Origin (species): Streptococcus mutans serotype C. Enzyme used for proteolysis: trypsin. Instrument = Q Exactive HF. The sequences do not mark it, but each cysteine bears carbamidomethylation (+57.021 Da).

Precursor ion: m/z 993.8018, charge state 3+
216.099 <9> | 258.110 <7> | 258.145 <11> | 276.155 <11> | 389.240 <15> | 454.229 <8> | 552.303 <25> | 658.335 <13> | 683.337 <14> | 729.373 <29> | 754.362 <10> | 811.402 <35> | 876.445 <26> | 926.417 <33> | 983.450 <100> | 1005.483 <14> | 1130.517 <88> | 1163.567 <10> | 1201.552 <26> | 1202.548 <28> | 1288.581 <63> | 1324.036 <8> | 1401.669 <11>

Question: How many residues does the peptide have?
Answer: Residue count: 28.

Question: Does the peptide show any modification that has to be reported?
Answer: Yes. Present: deamidation on N21.

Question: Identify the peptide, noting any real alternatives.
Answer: KEDLTAAFESASQEALSAFGN[Deamidated]GAMYLEK
Chance of being right: 98%

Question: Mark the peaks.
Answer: int SQ at 216.099, int QE at 258.110, b2 at 258.145, y2 at 276.155, y3 at 389.240, y4 at 552.303, b6 at 658.335, y5 at 683.337, b7 at 729.373, b14++ at 754.362, y7 at 811.402, b8 at 876.445, y8 at 926.417, y9 at 983.450, b9 at 1005.483, y10 at 1130.517, b11 at 1163.567, y11 at 1201.552, y11 13C at 1202.548, y12 at 1288.581, y13 at 1401.669

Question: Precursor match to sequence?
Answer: The error is -0.7 ppm relative to the theoretical m/z of 993.8025.

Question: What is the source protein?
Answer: Biotin carboxylase (accC, Q8DSN9), residues 174 to 201.

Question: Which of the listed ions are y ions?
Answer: y2, y3, y4, y5, y7, y8, y9, y10, y11, y12 and y13.